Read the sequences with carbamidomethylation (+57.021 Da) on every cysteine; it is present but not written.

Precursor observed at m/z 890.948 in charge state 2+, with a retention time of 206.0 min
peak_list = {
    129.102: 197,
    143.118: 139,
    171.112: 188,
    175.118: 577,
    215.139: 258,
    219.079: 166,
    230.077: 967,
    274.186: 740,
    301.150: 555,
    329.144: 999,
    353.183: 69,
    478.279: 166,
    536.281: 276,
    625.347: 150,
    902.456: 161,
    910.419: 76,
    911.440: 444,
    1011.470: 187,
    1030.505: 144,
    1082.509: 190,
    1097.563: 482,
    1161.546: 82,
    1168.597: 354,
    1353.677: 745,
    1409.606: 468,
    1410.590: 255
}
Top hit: DGGVVGQASVDFINQFK (probable, 90%)
Mods: none
Theoretical neutral mass: 1779.8792 Da
Backbone bonds with an ion: 6 of 16
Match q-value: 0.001
Protein's organism: Pseudomonas putida
Precursor neutral mass: 1779.881 Da
Fragment ions: 329.144 is b4, 230.077 is b3, 1353.677 is y12, 301.150 is a4, 1097.563 is y9, 1168.597 is y10, 536.281 is y4, 129.102 is y1-H2O

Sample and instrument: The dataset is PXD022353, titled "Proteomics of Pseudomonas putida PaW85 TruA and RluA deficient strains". Source species: Pseudomonas putida KT2440. Conditions of this sample: strain: PaW85 (KT2440 isogenic); material: whole cells; genotype: wild type; medium: M9 glucose + casamino acids; time: mid-log phase. The protease used was trypsin. The experiment used LTQ Orbitrap XL as its mass spectrometer.